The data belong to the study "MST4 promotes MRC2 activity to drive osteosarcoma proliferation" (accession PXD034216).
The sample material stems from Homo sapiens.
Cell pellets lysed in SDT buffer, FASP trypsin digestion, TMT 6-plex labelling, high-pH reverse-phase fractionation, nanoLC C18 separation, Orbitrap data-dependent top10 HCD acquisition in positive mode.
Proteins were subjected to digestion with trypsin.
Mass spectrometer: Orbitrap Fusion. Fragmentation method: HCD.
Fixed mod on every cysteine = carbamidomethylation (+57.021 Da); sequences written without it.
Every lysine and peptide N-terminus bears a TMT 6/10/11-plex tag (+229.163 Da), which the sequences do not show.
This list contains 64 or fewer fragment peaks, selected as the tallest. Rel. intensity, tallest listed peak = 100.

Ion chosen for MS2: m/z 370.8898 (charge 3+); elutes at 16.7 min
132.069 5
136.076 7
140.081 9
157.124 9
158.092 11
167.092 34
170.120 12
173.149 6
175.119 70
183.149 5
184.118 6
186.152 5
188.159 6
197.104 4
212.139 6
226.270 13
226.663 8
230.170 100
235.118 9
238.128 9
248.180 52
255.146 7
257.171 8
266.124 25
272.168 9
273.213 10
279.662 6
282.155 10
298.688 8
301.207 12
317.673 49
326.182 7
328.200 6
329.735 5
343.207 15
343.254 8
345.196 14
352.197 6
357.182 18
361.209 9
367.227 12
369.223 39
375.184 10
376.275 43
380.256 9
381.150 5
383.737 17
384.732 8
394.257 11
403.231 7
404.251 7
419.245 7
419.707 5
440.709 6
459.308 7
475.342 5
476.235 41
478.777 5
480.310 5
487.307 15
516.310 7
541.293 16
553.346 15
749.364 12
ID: DGRPLPAR (probable)
PTMs: only the fixed ones | Molecular formula: C45[13C]4H84N15[15N]O13 | Monoisotopic mass: 1109.6508 Da | Precursor mass error: -2.9 ppm | Matched intensity: 30% | Cleavages seen: 4 of 7 | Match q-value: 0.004 | From protein: Lysosomal cobalamin transport escort protein LMBD1 (LMBRD1, Q9NUN5) | Location: 257-264 | Taxon: Homo sapiens | Observed mass: 1109.648 Da | Residues whose order the peaks leave open: G2-R3, P4-L5, P6-A7
Assigned peaks: 230.170 [intact tag] | 175.119 [y1] | 383.737 [y7 2+] | 541.293 [b3-NH3] | 343.207 [y3] | 553.346 [y5] | 345.196 [b1] | 158.092 [y1-NH3] | 384.732 [b5 2+] | 326.182 [y3-NH3] | 279.662 [b3 2+]